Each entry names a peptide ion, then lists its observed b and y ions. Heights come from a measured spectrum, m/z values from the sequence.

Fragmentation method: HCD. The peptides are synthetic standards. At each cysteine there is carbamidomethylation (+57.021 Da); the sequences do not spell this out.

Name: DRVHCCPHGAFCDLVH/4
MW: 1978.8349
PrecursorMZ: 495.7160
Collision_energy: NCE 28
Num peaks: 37
156.077 100 y1
254.635 10 b4^2+
255.145 14 y2
272.135 2 b2
322.147 7 y5^2+
334.650 3 b5^2+
354.817 27 b8^3+
368.229 7 y3
371.204 3 b3
373.824 52 b9^3+
395.681 10 y6^2+
397.503 40 b10^3+
414.666 7 b6^2+
446.526 7 b11^3+
483.256 23 y4
491.534 6 y12^3+
499.869 3 b12^3+
508.263 6 b4
528.240 2 y9^2+
531.721 13 b8^2+
537.220 1 y13^3+
538.212 27 b13^3+
560.232 17 b9^2+
576.766 2 y10^2+
595.751 32 b10^2+
643.287 20 y5
656.782 2 y11^2+
669.285 18 b11^2+
736.797 4 y12^2+
749.300 4 b12^2+
790.355 10 y6
806.814 39 b13^2+
828.324 3 b6
854.861 1 y14^2+
861.392 2 y7
863.356 12 b14^2+
918.414 3 y8

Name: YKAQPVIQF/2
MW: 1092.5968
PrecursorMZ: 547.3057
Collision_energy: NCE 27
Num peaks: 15
166.086 100 y1
292.166 34 b2
294.145 49 y2
294.661 3 b5^2+
344.195 18 b6^2+
363.203 4 b3
400.737 14 b7^2+
407.229 15 y3
464.766 16 b8^2+
491.261 46 b4
588.314 3 b5
603.350 57 y5
687.382 70 b6
800.466 97 b7
928.525 33 b8

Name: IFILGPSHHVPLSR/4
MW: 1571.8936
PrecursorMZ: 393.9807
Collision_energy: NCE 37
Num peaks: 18
175.119 21 y1
236.648 10 y4^2+
261.160 32 b2
262.151 14 y2
354.711 7 y6^2+
374.244 4 b3
375.235 17 y3
423.241 13 y7^2+
466.757 3 y8^2+
472.288 100 y4
515.283 6 y9^2+
543.794 16 y10^2+
571.356 40 y5
600.336 6 y11^2+
708.415 49 y6
845.474 7 y7
932.506 7 y8
1086.580 1 y10

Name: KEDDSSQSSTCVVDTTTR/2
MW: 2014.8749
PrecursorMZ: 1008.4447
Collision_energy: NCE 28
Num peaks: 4
478.262 100 y4
488.199 100 b4
593.289 50 y5
1226.568 50 y11

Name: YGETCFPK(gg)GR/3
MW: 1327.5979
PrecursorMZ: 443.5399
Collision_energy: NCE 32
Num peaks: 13
175.119 9 y1
221.092 7 b2
232.140 12 y2
286.169 24 y4^2+
350.135 8 b3
359.703 2 y5^2+
451.182 6 b4
474.278 15 y3
490.243 1 y7^2+
571.331 100 y4
718.399 15 y5
878.430 5 y6
979.478 3 y7

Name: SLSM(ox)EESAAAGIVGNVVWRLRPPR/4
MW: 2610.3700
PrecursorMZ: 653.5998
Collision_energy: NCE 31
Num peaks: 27
175.119 5 y1
201.123 43 b2
288.155 7 b3
369.224 5 y3
435.191 2 b4
483.625 4 y12^3+
540.333 12 y8^2+
564.006 7 y15^3+
587.685 16 y16^3+
611.364 17 y17^3+
640.374 52 y18^3+
646.889 4 y10^2+
675.399 18 y11^2+
683.389 53 y19^3+
724.933 24 y12^2+
726.403 100 y20^3+
748.392 6 b21^3+
775.415 29 y21^3+
781.476 8 y13^2+
804.425 94 y22^3+
809.986 37 y14^2+
845.505 30 y15^2+
881.023 25 y16^2+
916.542 8 y17^2+
960.058 19 y18^2+
1024.579 10 y19^2+
1089.101 11 y20^2+

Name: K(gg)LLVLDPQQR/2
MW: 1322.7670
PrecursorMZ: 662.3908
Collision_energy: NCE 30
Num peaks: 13
175.119 5 y1
303.178 2 y2
356.229 20 b2
469.313 30 b3
528.289 100 y4
568.382 17 b4
643.316 20 y5
681.466 7 b5
756.400 41 y6
796.493 10 b6
855.468 45 y7
968.552 75 y8
1081.636 12 y9

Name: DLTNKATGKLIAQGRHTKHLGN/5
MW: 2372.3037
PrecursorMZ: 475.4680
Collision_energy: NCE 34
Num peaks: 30
133.061 100 y1
190.082 20 y2
229.118 40 b2
303.166 11 y3
330.166 4 b3
335.188 4 y6^2+
401.209 3 b8^2+
406.887 4 y11^3+
440.225 29 y4
444.581 6 y12^3+
465.256 4 b9^2+
482.276 8 y13^3+
510.278 18 y9^2+
521.798 8 b10^2+
524.974 4 y14^3+
543.981 9 y15^3+
568.320 8 y5
574.308 19 y10^2+
577.664 17 y16^3+
578.340 11 b11^2+
609.826 94 y11^2+
643.341 3 b6
644.041 20 y18^3+
666.368 65 y12^2+
669.368 4 y6
682.056 5 y19^3+
722.910 28 y13^2+
815.468 7 y15^2+
865.992 3 y16^2+
901.511 4 y17^2+